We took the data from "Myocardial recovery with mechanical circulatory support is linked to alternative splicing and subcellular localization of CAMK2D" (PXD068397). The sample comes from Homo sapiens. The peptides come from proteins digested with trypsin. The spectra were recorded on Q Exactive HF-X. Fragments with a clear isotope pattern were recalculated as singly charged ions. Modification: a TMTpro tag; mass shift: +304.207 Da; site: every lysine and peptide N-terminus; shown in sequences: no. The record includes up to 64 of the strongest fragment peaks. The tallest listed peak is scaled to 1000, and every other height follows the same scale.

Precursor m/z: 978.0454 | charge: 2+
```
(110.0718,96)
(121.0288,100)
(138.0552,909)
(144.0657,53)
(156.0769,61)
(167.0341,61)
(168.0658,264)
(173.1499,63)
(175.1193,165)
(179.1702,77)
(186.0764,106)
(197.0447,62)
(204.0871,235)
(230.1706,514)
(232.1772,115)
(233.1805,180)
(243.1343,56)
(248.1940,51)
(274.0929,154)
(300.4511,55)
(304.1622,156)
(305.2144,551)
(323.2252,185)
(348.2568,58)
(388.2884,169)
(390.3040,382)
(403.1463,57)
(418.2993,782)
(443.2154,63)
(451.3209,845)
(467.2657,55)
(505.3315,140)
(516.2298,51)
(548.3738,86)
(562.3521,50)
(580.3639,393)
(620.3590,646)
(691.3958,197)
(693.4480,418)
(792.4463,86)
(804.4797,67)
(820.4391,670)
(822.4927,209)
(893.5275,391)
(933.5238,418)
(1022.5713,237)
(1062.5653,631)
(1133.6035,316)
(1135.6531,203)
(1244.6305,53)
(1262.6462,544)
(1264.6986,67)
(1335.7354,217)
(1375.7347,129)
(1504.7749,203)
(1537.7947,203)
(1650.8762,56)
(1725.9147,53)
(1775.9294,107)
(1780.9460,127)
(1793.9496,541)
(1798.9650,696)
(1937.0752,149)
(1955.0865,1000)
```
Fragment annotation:
  451.3209 y1 +K
  580.3639 y2 +E
  693.4480 y3 +L
  822.4927 y4 +E
  893.5275 y5 +A
  1022.5713 y6 +E
  1135.6531 y7 +L
  1264.6986 y8 +E
  1335.7354 y9 +A
  1537.7947 y11 +SD
  418.2993 b1 +I
  505.3315 b2 +S
  620.3590 b3 +D
  691.3958 b4 +A
  820.4391 b5 +E
  933.5238 b6 +L
  1062.5653 b7 +E
  1133.6035 b8 +A
  1262.6462 b9 +E
  1375.7347 b10 +L
  1504.7749 b11 +E
  562.3521 y2-H2O
  804.4797 y4-H2O
  1244.6305 b9-H2O
  390.3040 a1
  792.4463 a5
  1955.0865 precursor
  243.1343 EL internal
  403.1463 SDAE internal
  443.2154 AELE internal
  305.2144 intact tag
Candidate sequences: {"ISDAELEAELEK": "99%"}
Modifications: only the fixed ones
Molecular formula: C73[13C]14H145N15[15N]4O30
Monoisotopic mass: 1954.0756 Da
Precursor mass error: +0.3 ppm
Explained intensity: 64%
Backbone bonds with an ion: 11 of 11
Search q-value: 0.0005
Protein match: Charged multivesicular body protein 7 (CHMP7, Q8WUX9)
Protein positions: 416-427
Species: Homo sapiens
Residues whose order the peaks leave open: none